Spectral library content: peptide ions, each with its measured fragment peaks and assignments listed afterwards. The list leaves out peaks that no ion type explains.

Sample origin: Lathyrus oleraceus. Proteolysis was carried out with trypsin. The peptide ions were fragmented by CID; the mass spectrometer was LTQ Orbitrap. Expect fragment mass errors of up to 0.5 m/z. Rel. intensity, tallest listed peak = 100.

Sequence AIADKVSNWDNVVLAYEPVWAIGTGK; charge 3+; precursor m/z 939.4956
362.24 11 y4
546.39 13 y6
657.45 15 b12^2+
698.24 10 b13-NH3^2+ or b13-H2O^2+
707.07 18 b13^2+
732.47 15 y7
763.28 24 b14^2+
789.88 19 b15-H2O^2+
799.08 87 b15^2+
880.75 71 b16^2+
910.43 18 y9-H2O
911.45 11 y9-H2O M+1
928.53 100 y9
929.57 32 y9 M+1
1043.49 15 b19^2+
1057.50 63 y10
1058.52 23 y10 M+1
1136.27 27 b20^2+
1171.51 16 b21^2+
1220.47 79 y11
1221.52 29 y11 M+1
1228.05 45 b22^2+
1256.84 39 b23^2+
1291.58 22 y12
1307.33 43 b24^2+
1404.64 12 y13
1412.70 12 b13
Est. probability: 99%

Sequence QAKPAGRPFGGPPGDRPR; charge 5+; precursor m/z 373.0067
182.07 10 b2-H2O
349.34 100 y6^2+
454.89 16 y9^2+
456.21 69 y13^3+
479.85 67 y14^3+
525.68 79 b11-H2O^2+ or b11-NH3^2+
526.34 30 y4-NH3
Est. probability: 90%